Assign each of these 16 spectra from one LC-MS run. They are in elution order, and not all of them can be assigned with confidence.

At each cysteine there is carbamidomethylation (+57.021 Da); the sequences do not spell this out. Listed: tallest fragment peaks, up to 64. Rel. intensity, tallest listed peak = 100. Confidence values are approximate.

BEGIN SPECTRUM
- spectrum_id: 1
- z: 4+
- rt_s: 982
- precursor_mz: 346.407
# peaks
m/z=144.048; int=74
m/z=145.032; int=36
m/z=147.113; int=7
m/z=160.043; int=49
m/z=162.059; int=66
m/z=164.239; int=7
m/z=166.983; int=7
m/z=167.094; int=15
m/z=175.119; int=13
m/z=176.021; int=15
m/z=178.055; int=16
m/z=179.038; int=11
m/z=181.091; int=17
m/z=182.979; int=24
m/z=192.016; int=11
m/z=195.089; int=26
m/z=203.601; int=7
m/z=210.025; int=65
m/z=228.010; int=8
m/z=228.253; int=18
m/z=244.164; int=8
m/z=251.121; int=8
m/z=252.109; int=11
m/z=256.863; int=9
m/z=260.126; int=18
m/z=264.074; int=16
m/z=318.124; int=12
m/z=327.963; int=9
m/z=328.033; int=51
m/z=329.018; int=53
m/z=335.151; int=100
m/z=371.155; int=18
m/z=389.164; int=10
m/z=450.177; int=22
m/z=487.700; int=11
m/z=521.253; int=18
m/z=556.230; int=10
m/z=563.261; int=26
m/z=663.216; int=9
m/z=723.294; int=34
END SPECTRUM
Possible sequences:
- LTGHGGHCLDCR	0.99
Elemental formula: C54H87N21O18S2
Assigned peaks: y2 335.151, y5 723.294, y4 563.261, y3 450.177, y9^3 371.155, y1 175.119, y2-17 318.124, internal GHG 252.109, y8^2 487.700, y9^2 556.230, a3 244.164

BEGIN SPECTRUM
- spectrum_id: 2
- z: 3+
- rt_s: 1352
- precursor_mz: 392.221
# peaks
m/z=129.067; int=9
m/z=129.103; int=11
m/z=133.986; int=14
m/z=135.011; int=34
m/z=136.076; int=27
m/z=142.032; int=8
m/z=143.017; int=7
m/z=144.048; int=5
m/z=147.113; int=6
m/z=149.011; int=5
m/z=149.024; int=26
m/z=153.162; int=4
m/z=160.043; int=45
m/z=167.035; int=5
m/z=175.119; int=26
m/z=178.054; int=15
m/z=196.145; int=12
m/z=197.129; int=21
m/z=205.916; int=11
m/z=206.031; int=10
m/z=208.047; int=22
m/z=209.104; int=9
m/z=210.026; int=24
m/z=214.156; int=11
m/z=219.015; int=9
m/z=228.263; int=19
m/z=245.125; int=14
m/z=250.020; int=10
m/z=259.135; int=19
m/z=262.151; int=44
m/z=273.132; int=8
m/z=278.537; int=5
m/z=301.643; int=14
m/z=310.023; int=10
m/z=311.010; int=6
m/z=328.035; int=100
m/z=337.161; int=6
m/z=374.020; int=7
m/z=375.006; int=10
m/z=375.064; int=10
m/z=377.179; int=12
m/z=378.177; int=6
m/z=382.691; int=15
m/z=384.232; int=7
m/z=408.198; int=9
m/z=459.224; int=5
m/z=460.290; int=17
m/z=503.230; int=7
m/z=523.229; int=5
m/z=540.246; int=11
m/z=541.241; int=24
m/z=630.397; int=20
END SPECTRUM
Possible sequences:
- HAQAHGLSVVR	0.90
Elemental formula: C50H83N19O14
Assigned peaks: y1 175.119, y6 630.397, y4 460.290, b6^2 301.643, b2 209.104, b4 408.198, b5^2 273.132, y7^2 384.232, b3 337.161

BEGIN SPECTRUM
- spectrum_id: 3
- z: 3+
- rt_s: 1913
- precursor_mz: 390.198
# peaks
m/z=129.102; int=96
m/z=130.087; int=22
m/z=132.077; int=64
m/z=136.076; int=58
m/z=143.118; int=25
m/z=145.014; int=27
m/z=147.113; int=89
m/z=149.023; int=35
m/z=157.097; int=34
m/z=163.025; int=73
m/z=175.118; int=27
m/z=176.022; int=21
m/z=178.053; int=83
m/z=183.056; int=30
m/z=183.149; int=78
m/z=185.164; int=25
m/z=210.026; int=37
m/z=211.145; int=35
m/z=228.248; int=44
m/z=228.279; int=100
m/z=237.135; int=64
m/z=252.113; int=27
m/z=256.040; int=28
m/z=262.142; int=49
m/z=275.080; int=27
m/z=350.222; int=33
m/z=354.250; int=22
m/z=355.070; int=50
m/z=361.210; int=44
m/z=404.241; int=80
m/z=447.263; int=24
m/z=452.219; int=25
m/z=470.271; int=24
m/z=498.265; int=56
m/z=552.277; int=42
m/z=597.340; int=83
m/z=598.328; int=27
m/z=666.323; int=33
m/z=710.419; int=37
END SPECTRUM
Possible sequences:
- NCSPIVHVDK	0.99
Elemental formula: C49H81N15O16S
Assigned peaks: y1-18 129.102, y1 147.113, y5 597.340, y7^2 404.241, y4 498.265, y2 262.142, y3 361.210, y6 710.419, internal IVH 350.222, b2 275.080, y1-17 130.087

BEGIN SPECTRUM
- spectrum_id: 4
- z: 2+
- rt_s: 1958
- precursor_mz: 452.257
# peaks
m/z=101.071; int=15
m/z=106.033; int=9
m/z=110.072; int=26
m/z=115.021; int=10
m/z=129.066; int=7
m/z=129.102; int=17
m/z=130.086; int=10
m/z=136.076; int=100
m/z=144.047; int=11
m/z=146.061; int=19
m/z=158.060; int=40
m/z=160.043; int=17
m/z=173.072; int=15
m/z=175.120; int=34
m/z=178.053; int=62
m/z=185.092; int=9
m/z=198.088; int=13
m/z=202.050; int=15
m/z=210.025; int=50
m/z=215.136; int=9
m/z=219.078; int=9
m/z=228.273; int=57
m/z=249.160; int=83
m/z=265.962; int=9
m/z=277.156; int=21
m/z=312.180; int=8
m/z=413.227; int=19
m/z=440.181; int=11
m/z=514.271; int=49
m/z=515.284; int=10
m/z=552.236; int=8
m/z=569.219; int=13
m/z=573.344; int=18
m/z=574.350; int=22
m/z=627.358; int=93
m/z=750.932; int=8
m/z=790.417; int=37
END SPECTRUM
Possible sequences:
- LYLTTHR	0.99
Elemental formula: C41H66N12O11
Protein match: WW domain-binding protein 2 (DBV15_08811, A0A4S2KAF8)
Assigned peaks: Imm-Y 136.076, y5 627.358, a2 249.160, y4 514.271, y6 790.417, y1 175.120, Imm-H 110.072, b2 277.156, y3 413.227, y2 312.180

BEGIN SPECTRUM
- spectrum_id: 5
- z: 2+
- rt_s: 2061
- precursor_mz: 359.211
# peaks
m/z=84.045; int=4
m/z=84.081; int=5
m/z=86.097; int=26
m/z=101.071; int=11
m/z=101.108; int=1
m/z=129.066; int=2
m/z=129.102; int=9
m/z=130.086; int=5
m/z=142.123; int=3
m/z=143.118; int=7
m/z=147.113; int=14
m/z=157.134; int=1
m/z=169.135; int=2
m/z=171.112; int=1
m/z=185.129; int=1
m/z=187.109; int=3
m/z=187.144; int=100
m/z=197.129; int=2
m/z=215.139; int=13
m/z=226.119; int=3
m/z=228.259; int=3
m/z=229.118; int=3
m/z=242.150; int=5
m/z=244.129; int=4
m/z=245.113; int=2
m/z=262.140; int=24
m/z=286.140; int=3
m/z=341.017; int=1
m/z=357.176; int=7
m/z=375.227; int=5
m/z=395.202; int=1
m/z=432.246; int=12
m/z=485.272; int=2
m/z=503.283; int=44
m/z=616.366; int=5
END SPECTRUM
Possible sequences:
- TLAGLDK	0.99
Elemental formula: C31H56N8O11
Assigned peaks: a2 187.144, y5 503.283, Imm-L/I 86.097, y2 262.140, y1 147.113, b2 215.139, y4 432.246, internal AG-28 101.071, y1-18 129.102, internal GL-28 143.118, internal AGLD 357.176, Imm-K-17 84.081, internal LAG 242.150, y6 616.366, y3 375.227, y1-17 130.086, y2-18 244.129, internal GLD 286.140, internal LD 229.118, b2-18 197.129, y5-18 485.272, internal AG 129.066, y2-17 245.113, internal LA-28 157.134, Imm-K 101.108, internal LA 185.129, internal GL 171.112

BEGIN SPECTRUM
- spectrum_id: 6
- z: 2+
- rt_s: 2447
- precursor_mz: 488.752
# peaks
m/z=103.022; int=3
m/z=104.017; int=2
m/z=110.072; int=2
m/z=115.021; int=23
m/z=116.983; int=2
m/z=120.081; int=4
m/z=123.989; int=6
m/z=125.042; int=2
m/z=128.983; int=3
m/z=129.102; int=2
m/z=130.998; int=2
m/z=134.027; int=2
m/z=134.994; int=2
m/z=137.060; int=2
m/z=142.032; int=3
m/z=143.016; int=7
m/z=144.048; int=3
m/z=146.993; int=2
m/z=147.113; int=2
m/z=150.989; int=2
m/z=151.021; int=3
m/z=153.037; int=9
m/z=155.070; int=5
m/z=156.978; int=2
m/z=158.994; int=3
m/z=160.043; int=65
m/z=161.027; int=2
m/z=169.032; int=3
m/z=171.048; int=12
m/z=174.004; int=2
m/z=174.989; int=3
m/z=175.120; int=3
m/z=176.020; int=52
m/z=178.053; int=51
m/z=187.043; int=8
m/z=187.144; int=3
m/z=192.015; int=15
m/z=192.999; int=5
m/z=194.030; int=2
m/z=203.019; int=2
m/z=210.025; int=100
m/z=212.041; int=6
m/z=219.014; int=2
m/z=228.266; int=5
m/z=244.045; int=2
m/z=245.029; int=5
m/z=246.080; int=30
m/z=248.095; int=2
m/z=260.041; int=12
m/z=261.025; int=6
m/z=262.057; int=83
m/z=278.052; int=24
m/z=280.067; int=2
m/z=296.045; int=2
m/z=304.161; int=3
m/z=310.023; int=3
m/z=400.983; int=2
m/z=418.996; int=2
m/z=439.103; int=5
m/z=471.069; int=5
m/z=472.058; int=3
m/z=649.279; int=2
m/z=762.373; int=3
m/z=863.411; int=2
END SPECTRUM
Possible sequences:
- LTLETDER	0.90
Elemental formula: C40H69N11O17
Assigned peaks: y1 175.120, y2 304.161, a2 187.144, y5 649.279, y7 863.411

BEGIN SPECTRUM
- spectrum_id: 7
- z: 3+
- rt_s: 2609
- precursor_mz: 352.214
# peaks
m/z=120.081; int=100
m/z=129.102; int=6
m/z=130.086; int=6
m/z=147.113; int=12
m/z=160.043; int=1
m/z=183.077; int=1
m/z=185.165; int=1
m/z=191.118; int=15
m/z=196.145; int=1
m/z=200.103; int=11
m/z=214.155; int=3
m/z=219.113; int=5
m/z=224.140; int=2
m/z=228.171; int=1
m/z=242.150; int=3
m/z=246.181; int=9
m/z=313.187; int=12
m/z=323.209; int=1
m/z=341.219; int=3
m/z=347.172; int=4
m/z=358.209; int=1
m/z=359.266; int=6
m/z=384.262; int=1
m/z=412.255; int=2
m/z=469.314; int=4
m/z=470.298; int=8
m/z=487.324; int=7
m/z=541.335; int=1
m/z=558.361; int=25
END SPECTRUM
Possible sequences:
- NKLELVPGGK	0.60
Assigned peaks: y1 147.113, y1-18 129.102, y1-17 130.086, y4 358.209

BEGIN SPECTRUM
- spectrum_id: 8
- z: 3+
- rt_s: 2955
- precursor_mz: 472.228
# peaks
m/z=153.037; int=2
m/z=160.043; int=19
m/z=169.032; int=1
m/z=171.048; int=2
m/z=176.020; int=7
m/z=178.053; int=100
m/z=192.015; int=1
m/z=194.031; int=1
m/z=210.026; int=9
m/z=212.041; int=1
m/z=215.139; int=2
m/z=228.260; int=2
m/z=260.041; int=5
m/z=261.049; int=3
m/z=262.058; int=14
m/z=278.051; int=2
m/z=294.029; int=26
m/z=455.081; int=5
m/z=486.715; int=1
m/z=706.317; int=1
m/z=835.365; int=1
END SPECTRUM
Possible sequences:
- LELSHEMEAAER	0.90
Elemental formula: C58H95N17O22S
Assigned peaks: a2 215.139, y7 835.365, y8^2 486.715, y6 706.317

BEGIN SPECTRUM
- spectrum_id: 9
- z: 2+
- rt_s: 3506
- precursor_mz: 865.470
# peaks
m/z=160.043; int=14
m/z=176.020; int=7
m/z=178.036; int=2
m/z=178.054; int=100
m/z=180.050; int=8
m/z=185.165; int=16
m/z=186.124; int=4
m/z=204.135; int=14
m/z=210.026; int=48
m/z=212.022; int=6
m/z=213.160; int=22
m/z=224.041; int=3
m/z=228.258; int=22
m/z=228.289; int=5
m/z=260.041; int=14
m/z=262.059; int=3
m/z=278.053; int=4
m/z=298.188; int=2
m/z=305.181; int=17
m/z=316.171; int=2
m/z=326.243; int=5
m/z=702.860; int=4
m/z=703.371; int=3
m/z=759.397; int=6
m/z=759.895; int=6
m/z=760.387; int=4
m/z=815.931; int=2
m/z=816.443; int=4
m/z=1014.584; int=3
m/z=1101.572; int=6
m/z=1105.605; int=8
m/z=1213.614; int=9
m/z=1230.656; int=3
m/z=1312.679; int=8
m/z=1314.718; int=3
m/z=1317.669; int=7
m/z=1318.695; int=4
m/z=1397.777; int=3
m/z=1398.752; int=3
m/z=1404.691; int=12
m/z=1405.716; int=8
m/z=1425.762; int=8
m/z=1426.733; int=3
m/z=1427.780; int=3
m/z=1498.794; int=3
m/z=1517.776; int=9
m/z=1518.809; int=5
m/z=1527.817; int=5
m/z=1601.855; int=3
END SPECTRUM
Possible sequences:
- VLLSSESPREDVITGK	0.99
Elemental formula: C74H128N20O27
Assigned peaks: b2 213.160, y3 305.181, a2 185.165, y2 204.135, y13 1404.691, b11 1213.614, y14 1517.776, b13 1425.762, b12 1312.679, y12 1317.669, y14^2 iso1 759.895, y14^2 759.397, y10 1101.572, b3 326.243, y2-18 186.124, y13^2 702.860, y11 1230.656, y15^2 815.931

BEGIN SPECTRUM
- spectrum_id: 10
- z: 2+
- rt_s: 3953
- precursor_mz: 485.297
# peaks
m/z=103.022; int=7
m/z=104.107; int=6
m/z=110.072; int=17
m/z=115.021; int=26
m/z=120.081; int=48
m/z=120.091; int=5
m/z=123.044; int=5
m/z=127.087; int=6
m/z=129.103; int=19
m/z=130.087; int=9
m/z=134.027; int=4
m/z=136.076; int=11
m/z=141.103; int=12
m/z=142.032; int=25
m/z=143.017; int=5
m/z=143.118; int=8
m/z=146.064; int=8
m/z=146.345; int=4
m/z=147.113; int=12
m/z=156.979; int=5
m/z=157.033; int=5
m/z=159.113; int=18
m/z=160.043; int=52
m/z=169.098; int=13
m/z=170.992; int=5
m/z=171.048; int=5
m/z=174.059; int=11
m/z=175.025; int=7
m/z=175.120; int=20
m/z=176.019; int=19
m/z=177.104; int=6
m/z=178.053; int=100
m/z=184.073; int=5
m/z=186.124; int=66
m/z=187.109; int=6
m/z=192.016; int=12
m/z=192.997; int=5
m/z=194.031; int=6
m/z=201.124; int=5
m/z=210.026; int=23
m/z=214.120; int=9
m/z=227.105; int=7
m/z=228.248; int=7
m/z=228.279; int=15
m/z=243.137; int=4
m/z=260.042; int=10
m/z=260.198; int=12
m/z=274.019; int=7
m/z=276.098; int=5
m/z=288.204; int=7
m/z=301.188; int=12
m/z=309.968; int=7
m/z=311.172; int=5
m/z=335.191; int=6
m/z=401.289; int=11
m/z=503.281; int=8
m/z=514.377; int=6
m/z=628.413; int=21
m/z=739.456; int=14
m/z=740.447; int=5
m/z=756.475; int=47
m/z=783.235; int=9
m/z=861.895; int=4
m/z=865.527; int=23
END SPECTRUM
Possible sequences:
- NVQNLLIR	0.99
Elemental formula: C42H76N14O12
Assigned peaks: a2 186.124, y6 756.475, y5 628.413, y1 175.120, y6-17 739.456, y3 401.289, b2 214.120, y2 288.204, y4 514.377

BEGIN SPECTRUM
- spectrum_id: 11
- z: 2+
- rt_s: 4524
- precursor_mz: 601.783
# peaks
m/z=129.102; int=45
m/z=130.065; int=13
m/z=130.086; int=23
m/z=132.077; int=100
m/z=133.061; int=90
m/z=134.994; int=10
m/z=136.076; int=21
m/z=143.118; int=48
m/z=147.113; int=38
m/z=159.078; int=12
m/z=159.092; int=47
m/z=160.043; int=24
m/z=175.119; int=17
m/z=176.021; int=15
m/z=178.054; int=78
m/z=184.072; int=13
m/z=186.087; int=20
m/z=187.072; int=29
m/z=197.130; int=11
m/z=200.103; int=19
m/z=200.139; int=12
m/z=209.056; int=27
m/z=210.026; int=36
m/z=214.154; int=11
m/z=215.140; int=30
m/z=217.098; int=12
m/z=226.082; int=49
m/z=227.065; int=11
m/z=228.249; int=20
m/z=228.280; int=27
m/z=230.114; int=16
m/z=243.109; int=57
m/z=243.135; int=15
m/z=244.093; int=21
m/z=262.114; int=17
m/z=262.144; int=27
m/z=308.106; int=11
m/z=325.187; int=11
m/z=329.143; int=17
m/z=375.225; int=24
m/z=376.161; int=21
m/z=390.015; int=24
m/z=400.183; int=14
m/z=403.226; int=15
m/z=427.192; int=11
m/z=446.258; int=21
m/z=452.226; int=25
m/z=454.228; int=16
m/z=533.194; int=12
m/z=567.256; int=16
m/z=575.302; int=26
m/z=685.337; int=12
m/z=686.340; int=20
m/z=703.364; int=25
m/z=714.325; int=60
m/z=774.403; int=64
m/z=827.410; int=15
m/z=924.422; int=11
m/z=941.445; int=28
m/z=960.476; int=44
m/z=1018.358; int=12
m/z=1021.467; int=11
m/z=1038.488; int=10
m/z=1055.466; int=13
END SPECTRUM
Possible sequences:
- FNNIFDYNR	0.90
Elemental formula: C55H75N15O16
Assigned peaks: y5 714.325, y7 941.445, y3 452.226, Imm-Y 136.076, b3 376.161, b2 262.114, y1 175.119, y4 567.256, y6 827.410, y7-17 924.422

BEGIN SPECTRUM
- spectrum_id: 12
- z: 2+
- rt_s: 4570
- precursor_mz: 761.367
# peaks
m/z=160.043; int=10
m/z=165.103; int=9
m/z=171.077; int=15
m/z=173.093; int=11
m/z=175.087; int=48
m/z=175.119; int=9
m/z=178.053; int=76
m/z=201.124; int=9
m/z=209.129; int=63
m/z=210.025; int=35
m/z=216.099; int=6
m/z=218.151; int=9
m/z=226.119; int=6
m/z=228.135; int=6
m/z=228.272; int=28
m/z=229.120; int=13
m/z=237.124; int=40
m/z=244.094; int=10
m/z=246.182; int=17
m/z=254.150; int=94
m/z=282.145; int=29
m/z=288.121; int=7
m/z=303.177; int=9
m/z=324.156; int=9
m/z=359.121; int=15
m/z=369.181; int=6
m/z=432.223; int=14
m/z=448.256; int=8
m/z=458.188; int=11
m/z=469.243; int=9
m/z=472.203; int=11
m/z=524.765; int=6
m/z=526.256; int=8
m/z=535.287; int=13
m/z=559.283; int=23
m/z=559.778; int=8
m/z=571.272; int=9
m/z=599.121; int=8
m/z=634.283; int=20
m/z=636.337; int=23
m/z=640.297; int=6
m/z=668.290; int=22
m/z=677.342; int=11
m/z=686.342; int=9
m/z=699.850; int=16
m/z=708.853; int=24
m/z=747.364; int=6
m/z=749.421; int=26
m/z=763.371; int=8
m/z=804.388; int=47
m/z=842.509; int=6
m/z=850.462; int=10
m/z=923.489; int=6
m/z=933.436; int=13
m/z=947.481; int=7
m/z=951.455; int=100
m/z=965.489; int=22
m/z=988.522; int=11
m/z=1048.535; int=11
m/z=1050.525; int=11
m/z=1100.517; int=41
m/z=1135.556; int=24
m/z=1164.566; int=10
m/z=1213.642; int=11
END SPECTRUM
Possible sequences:
- IDENVFGLSDEQR	0.99
Elemental formula: C64H100N18O25
Assigned peaks: y8 951.455, y7 804.388, y5 634.283, internal DEN 359.121, y3 432.223, b2 229.120, y8-18 933.436, y9 1050.525, internal DENV 458.188, b4 472.203, y10 1164.566, y1 175.119, y2 303.177, b5 571.272, a2 201.124, y6 747.364

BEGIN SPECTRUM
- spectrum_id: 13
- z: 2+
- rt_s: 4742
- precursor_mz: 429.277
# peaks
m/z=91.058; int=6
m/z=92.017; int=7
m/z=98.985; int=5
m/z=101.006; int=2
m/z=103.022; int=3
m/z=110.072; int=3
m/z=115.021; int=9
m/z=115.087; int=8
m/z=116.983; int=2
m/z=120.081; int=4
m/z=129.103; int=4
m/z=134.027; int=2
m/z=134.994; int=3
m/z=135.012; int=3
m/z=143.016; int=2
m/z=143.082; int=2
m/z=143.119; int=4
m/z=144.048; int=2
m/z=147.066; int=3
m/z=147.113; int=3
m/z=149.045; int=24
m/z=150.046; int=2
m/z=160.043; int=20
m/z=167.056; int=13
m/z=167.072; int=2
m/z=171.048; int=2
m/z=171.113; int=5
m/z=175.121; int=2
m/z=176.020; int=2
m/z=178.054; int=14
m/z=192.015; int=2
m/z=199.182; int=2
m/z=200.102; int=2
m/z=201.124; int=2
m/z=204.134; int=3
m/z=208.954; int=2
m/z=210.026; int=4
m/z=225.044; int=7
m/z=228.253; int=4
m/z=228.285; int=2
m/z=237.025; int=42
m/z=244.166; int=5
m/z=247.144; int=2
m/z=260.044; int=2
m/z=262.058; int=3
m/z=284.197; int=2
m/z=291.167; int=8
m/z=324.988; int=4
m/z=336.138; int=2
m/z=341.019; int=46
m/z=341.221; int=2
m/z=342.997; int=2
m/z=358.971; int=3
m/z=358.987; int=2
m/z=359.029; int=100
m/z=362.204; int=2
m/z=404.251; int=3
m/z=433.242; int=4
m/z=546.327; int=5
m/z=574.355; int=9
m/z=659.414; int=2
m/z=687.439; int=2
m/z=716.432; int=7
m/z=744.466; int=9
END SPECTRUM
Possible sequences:
- LGIGLLSGK	0.90
Elemental formula: C39H72N10O11
Assigned peaks: y6 574.355, y8 744.466, y3 291.167, b2 171.113, y1-18 129.103, a2 143.119, y1 147.113, y4 404.251, y2 204.134, b3 284.197, y7 687.439, b4 341.221

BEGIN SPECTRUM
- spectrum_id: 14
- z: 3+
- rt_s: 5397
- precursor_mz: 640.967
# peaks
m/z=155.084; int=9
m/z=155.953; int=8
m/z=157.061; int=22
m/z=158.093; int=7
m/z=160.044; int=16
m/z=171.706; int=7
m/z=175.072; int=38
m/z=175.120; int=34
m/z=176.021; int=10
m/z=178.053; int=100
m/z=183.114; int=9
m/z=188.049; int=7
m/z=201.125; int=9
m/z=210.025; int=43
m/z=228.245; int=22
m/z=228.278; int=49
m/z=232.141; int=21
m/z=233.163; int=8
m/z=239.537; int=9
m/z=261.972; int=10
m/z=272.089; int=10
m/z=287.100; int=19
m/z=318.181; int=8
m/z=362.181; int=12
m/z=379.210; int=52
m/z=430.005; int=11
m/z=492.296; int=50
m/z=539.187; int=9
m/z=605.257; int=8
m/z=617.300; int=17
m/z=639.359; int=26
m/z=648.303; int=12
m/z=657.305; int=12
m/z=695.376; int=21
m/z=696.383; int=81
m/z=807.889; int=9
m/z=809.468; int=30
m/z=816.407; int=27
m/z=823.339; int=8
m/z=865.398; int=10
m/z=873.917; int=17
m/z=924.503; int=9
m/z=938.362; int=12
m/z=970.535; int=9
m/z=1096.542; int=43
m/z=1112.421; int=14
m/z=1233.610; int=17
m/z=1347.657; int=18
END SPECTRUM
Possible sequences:
- SSDGNLNHGDDLGFIFGR	0.99
Elemental formula: C82H121N25O29
Assigned peaks: y6 696.383, y3 379.210, y4 492.296, y10 1096.542, b2 175.072, y1 175.120, y7 809.468, y15^2 816.407, y5 639.359, b2-18 157.061, y2 232.141, internal DGN 287.100, y12 1347.657, y11^2 617.300, y11 1233.610, y16^2 873.917, b11 1112.421, y3-17 362.181, b3-18 272.089, y16-17^2 865.398, y15-17^2 807.889, y8 924.503, internal LGF 318.181, y1-17 158.093

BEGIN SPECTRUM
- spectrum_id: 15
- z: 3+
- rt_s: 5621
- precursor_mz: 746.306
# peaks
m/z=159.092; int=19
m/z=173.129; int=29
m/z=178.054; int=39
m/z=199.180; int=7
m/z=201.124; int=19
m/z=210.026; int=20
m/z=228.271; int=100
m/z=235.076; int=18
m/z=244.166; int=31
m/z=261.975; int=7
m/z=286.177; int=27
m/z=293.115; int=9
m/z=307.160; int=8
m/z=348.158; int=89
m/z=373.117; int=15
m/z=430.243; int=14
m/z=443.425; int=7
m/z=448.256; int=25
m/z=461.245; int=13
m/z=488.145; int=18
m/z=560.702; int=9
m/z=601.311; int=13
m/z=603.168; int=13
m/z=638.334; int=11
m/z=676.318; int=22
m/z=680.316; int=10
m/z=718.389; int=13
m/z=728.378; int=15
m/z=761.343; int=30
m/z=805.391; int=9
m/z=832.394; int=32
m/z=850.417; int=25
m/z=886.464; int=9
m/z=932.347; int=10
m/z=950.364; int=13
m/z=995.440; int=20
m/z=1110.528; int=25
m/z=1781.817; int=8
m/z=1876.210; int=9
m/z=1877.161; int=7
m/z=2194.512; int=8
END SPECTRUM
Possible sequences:
- TVDPCDDFYEYACGNWPK	0.90
Elemental formula: C99H133N23O33S2
Assigned peaks: y2 244.166, y6 761.343, a2 173.129, y8 995.440, Imm-W 159.092, b2 201.124, internal DPCD 488.145, internal DPC 373.117, y3 430.243, b8 950.364, y5 601.311, b8-18 932.347

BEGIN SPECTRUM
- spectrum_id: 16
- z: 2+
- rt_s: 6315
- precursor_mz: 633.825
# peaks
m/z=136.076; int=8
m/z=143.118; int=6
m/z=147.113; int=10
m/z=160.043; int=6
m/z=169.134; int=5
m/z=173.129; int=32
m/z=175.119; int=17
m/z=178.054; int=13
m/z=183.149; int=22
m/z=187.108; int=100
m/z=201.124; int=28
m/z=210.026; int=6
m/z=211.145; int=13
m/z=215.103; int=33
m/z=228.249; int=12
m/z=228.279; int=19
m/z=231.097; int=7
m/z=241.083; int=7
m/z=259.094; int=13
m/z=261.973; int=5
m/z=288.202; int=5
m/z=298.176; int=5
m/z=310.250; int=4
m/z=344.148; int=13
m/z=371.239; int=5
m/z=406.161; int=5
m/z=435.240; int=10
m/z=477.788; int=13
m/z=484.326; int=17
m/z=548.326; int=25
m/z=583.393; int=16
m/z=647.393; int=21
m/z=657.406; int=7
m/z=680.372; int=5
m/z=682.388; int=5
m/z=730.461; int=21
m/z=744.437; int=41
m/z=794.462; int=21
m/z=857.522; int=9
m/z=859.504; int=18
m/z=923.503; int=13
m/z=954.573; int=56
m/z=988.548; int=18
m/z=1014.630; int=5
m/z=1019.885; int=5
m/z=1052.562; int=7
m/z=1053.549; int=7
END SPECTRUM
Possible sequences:
- DVEEFVLM(ox)LR	0.99
Elemental formula: C56H91N13O18S
Assigned peaks: a2 187.108, b2 215.103, y4 548.326, y6-64 730.461, y5 647.393, y6 794.462, y8-64 988.548, y7-64 859.504, y4-64 484.326, y1 175.119, y5-64 583.393, y7 923.503, b3 344.148, y3 435.240, internal EEF 406.161, y2 288.202, y3-64 371.239

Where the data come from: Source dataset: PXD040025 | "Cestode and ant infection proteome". Derived from Temnothorax nylanderi. The digesting enzyme was trypsin. Note that the data were acquired on Q Exactive HF with HCD fragmentation.